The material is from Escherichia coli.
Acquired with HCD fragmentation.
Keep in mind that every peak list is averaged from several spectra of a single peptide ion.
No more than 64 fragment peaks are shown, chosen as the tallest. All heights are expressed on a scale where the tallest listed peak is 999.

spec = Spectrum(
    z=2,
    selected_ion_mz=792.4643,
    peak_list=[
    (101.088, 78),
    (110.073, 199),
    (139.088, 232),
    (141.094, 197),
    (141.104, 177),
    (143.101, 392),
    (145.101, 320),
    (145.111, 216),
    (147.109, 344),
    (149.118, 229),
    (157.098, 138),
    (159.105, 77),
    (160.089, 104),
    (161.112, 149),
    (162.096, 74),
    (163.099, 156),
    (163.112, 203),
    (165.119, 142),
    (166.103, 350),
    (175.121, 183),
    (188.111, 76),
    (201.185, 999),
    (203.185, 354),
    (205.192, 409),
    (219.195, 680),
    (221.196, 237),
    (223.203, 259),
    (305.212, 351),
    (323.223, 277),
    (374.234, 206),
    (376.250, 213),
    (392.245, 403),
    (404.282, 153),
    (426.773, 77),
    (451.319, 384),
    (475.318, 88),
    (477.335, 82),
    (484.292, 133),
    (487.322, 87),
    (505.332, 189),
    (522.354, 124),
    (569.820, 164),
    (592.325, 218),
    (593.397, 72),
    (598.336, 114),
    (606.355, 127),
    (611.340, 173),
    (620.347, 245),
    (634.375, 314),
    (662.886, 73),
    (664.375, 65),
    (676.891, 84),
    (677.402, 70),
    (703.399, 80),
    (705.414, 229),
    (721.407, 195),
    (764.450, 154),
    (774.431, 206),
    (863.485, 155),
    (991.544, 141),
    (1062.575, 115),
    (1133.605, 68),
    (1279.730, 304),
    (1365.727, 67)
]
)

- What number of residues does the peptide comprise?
  Peptide length = 10 residues.

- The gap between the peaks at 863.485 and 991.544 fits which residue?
  The separation is 128.059, consistent with glutamine (Q) at residue mass 128.059.

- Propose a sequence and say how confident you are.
  1. (+304.21)-SLESAAQAAK(+304.21) | very high

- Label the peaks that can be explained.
  305.212: intact tag | 392.245: b1 | 451.319: y1 | 477.335: a2 | 487.322: b2-H2O | 505.332: b2 | 522.354: y2 | 593.397: y3 | 634.375: b3 | 703.399: b4-H2O | 721.407: b4 | 774.431: b5-H2O | 863.485: b6 | 991.544: b7 | 1062.575: b8 | 1133.605: b9

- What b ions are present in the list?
  b1, b2, b3, b4, b6, b7, b8 and b9.

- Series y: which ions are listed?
  y1, y2 and y3.